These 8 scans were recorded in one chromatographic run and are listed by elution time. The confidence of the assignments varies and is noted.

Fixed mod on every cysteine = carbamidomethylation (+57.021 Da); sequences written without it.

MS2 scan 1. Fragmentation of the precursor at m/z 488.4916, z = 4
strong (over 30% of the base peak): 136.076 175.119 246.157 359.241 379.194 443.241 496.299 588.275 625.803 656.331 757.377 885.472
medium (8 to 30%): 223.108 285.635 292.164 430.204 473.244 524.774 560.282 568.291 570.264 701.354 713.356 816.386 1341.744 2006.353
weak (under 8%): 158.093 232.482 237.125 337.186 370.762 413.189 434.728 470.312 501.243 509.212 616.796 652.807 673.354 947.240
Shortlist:
  DGTRASIDSYKTCHLAR (0.99)
Precursor error: -0.2 ppm
Intensity explained: 87%
Annotation: 136.076 is imm. Y, 158.093 is y1-NH3, 175.119 is y1, 246.157 is y2, 285.635 is b6-H2O 2+, 292.164 is internal-YK, 359.241 is y3, 379.194 is y6 2+, 430.204 is b4, 434.728 is y7-NH3 2+, 443.241 is y7 2+, 473.244 is a5, 496.299 is y4, 501.243 is b5, 524.774 is y8 2+, 560.282 is a6, 568.291 is y9 2+, 570.264 is b6-H2O, 588.275 is b6, 616.796 is y10-H2O 2+, 625.803 is y10 2+, 656.331 is y5, 701.354 is b7, 757.377 is y6, 816.386 is b8, 885.472 is y7

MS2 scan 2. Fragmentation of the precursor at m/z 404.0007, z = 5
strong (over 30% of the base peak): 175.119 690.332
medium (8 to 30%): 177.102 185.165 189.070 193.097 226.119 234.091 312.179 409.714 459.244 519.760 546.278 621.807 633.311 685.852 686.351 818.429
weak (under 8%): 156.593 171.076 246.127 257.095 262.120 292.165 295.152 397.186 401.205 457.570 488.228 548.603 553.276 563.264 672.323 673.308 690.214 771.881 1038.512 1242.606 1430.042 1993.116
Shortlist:
  VLCTGDKGFGYKGSSFHR (0.99)
Precursor error: -0.6 ppm
Intensity explained: 80%
Annotation: 156.593 is y2 2+, 175.119 is y1, 185.165 is a2, 262.120 is internal-GFG, 292.165 is internal-YK, 295.152 is y2-NH3, 312.179 is y2, 401.205 is y7-NH3 2+, 409.714 is y7 2+, 457.570 is y12 3+, 459.244 is y3, 519.760 is y9 2+, 546.278 is y4, 548.603 is y15 3+, 621.807 is y11 2+, 633.311 is y5, 672.323 is y6-H2O, 673.308 is y6-NH3, 685.852 is y12 2+, 686.351 is y12 2+ 13C, 690.332 is y6, 771.881 is y14 2+, 818.429 is y7, 1038.512 is y9, 1242.606 is y11

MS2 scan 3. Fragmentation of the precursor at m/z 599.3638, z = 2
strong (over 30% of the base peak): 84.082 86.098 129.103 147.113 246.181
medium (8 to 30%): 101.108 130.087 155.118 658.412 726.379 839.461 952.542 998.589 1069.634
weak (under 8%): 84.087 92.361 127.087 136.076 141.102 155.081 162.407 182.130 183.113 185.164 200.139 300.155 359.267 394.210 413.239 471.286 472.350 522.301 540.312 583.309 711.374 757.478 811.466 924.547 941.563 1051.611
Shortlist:
  KAGPSVGELIVK (0.99)
Precursor error: +0.1 ppm
Intensity explained: 94%
Annotation: 84.082 is imm. K-NH3, 86.098 is imm. L/I, 101.108 is a1, 127.087 is internal-GP-CO, 129.103 is y1-H2O, 130.087 is y1-NH3, 147.113 is y1, 155.081 is internal-GP, 182.130 is b2-H2O, 183.113 is b2-NH3, 200.139 is b2, 246.181 is y2, 300.155 is internal-GEL, 359.267 is y3, 413.239 is internal-GELI, 471.286 is y9 2+, 472.350 is y4, 522.301 is b6-H2O, 540.312 is b6, 583.309 is internal-PSVGEL, 658.412 is y6, 726.379 is b8, 757.478 is y7, 811.466 is a9, 839.461 is b9, 924.547 is y9-NH3, 941.563 is y9, 952.542 is b10, 998.589 is y10, 1051.611 is b11, 1069.634 is y11

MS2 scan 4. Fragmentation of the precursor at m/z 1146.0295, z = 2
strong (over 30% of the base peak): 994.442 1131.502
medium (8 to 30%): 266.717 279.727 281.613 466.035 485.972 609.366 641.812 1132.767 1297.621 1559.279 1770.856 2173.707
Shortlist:
  VSSSCPSVSAVVHPCTSNPYR (0.60)
  something else (0.40)
Annotation: 994.442 is y8, 1131.502 is y9, 1297.621 is b13, 1770.856 is y16

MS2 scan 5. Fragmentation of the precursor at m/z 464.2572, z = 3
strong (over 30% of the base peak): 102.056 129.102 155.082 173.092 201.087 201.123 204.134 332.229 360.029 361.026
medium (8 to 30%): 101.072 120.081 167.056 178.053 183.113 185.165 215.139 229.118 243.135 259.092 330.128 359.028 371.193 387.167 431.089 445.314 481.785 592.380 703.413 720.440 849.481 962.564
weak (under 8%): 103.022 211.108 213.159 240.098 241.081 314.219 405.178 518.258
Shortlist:
  AEEVLEQFLKGK (0.99)
Precursor error: -0.4 ppm
Intensity explained: 59%
Annotation: 101.072 is imm. Q, 102.056 is imm. E, 120.081 is imm. F, 129.102 is y1-H2O, 173.092 is a2, 201.087 is b2, 204.134 is y2, 314.219 is y3-H2O, 330.128 is b3, 332.229 is y3, 371.193 is internal-LEQ, 387.167 is internal-EQF-H2O, 405.178 is internal-EQF, 445.314 is y4, 481.785 is y8 2+, 518.258 is internal-LEQF, 592.380 is y5, 703.413 is y6-NH3, 720.440 is y6, 849.481 is y7, 962.564 is y8

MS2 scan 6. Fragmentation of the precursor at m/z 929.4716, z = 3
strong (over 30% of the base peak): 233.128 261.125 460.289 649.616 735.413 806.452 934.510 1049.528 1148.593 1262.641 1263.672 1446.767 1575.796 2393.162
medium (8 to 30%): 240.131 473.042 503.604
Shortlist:
  SSIPYFETSAKEAINVDQAFQTIAR (0.90)
Precursor error: +0.2 ppm
Intensity explained: 74%
Annotation: 233.128 is internal-PY-CO, 261.125 is internal-PY, 460.289 is y4, 735.413 is y6, 806.452 is y7, 934.510 is y8, 1049.528 is y9, 1148.593 is y10, 1262.641 is y11, 1446.767 is y13, 1575.796 is y14

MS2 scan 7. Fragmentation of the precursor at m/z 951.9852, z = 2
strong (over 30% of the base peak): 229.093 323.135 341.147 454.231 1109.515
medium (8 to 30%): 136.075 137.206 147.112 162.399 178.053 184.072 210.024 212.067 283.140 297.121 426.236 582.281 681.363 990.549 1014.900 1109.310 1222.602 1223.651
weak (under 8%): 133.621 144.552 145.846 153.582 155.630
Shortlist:
  [Gln->pyro-Glu]-QTQIQVLPCGGETTLFK (0.90)
Precursor error: +0.1 ppm
Intensity explained: 57%
Annotation: 147.112 is y1, 323.135 is b3-H2O, 341.147 is b3, 454.231 is b4, 582.281 is b5, 681.363 is b6, 1109.515 is y10, 1222.602 is y11

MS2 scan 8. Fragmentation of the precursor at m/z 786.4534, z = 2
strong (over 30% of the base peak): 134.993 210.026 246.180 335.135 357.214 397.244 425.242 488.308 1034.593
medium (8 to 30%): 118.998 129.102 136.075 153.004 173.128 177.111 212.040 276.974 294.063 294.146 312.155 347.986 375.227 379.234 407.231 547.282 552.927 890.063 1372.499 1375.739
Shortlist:
  [Gln->pyro-Glu]-QISLLGNYLVIEVK (0.90)
Precursor error: -3.1 ppm
Intensity explained: 58%
Annotation: 129.102 is y1-H2O, 136.075 is imm. Y, 246.180 is y2, 294.146 is b3-H2O, 312.155 is b3, 335.135 is internal-GNY, 357.214 is y3-H2O, 375.227 is y3, 397.244 is a4, 407.231 is b4-H2O, 425.242 is b4, 488.308 is y4, 1034.593 is y9

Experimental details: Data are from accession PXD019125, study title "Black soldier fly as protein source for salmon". The analysed material came from Salmo salar. The study tested how diets with graded levels of black soldier fly larvae meal or paste, replacing part of the protein of a fishmeal and plant protein control diet, affect gut health, immune response and the skin mucus proteome of pre-smolt Atlantic salmon. Seven diets (two controls, three larvae meal levels, two larvae paste levels) were fed to triplicate tanks for seven weeks, and skin mucus from three fish per diet was analysed by label-free proteomics. The sample: material: skin mucus; time: 7 weeks of feeding. The proteins had been digested by trypsin. The peptide ions were fragmented by HCD; the mass spectrometer was Q Exactive.